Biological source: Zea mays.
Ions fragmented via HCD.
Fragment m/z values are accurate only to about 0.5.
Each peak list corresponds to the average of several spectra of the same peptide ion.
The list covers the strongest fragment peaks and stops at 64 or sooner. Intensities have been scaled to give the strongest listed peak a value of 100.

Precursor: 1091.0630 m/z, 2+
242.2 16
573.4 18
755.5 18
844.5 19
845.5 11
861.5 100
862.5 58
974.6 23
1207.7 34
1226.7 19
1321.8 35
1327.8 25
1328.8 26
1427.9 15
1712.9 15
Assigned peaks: 861.5 y7; 974.6 y8 +I; 1226.7 y10 +HD; 1327.8 y11 +T; 755.5 b7; 1207.7 b11; 844.5 y7-NH3; 845.5 y7-NH3 iso1; 862.5 y7 iso1; 1328.8 y11 iso1
Hits: {"EIQVDGLVTHDIPFNEINK": 0.90}
Modified residues: none | Theoretical neutral mass: 2180.1113 Da | Matched intensity: 77%